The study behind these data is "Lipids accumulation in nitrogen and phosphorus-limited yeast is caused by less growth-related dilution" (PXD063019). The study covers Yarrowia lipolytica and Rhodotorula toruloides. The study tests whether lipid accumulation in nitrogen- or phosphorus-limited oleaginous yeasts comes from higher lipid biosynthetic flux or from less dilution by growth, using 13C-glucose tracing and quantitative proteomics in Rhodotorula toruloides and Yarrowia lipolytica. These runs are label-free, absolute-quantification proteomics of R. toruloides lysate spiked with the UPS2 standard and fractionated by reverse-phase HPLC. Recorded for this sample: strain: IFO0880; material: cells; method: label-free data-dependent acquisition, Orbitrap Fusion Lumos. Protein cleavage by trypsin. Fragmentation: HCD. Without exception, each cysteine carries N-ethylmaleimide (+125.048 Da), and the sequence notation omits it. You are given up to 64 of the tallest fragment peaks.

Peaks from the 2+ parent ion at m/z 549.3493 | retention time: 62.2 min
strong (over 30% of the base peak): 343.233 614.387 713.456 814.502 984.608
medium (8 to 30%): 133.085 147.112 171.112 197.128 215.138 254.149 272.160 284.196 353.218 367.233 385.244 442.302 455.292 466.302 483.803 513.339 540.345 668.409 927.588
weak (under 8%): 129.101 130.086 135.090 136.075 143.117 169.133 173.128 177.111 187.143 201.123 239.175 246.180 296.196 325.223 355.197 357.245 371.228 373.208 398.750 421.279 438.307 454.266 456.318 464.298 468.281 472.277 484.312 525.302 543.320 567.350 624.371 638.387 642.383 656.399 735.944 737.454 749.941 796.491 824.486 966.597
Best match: LGLTVTAVPVK (0.99)
Share of listed intensity explained: 87%
Bonds covered: 10 of 10
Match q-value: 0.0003
Observed mass: 1096.684 Da
Order not fixed by the main ion series: none
Annotated peaks:
* 147.112 = y1
* 246.180 = y2
* 343.233 = y3
* 442.302 = y4
* 513.339 = y5
* 614.387 = y6
* 713.456 = y7
* 814.502 = y8
* 927.588 = y9
* 464.298 = y9++
* 984.608 = y10
* 171.112 = b2
* 284.196 = b3
* 385.244 = b4
* 484.312 = b5
* 656.399 = b7
* 129.101 = y1-H2O
* 130.086 = y1-NH3
* 325.223 = y3-H2O
* 796.491 = y8-H2O
* 398.750 = y8-H2O++
* 455.292 = y9-H2O++
* 966.597 = y10-H2O
* 483.803 = y10-H2O++
* 367.233 = b4-H2O
* 466.302 = b5-H2O
* 567.350 = b6-H2O
* 638.387 = b7-H2O
* 737.454 = b8-H2O
* 143.117 = a2
* 456.318 = a5
* 540.345 = precursor-H2O++
* 169.133 = internal VP-CO
* 173.128 = internal TV-CO
* 187.143 = internal LT-CO
* 197.128 = internal VP
* 201.123 = internal TV
* 215.138 = internal LT
* 254.149 = internal GLT-H2O
* 272.160 = internal GLT
* 296.196 = internal VPV
* 371.228 = internal GLTV
* 373.208 = internal TVTA